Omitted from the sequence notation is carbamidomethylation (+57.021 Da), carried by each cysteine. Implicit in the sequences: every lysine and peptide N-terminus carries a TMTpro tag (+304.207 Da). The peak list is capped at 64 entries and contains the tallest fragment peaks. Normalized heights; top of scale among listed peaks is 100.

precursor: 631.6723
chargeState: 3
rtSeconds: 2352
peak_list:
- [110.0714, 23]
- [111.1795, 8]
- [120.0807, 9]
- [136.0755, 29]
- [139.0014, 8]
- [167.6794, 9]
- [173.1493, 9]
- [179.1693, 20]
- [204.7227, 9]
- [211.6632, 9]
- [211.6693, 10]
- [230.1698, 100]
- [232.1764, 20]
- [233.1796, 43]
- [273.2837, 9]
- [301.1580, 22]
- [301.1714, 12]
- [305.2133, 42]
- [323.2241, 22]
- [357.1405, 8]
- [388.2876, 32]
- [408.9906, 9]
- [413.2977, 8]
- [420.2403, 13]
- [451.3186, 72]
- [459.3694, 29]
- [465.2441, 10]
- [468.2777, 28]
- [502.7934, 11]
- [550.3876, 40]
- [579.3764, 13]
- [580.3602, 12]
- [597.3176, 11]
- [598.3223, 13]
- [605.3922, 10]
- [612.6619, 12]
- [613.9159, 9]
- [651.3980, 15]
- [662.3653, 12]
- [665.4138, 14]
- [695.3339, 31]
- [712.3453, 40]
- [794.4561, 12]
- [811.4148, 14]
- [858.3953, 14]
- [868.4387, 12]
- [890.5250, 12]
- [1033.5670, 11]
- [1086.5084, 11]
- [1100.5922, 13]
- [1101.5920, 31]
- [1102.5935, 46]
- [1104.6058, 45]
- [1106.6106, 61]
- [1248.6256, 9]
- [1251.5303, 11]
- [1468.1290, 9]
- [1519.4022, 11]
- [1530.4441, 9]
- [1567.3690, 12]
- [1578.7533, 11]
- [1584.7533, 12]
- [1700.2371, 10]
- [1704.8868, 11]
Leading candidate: CTEYLDRAEK (99%)
Monoisotopic mass: 1891.9959 Da
Intensity explained: 19%
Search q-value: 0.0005
Source protein: Vacuolar protein sorting-associated protein 4B (VPS4B, O75351)
Location: 62-71
Taxon: Homo sapiens
Precursor neutral mass: 1891.995 Da
Order not shown by the fragments: T2-E3, L5-D6
Fragment annotation: y1 at 451.3186, cleaved tag at 305.2133, b3 at 695.3339, imm Y at 136.0755, y3 at 651.3980, b4 at 858.3953, y2 at 580.3602, b6 at 1086.5084, b1 at 465.2441

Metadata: Sample from Homo sapiens. Sample details: run type: fraction series; extract: whole proteome (no phospho-enrichment); tmt channels: vehicle (DMSO) or ALK inhibitor (AL1), monoculture or coculture with fibroblasts, 4 replicates each; fraction: 11. Proteins were subjected to digestion with trypsin. Precursors were fragmented using HCD; instrument: Q Exactive.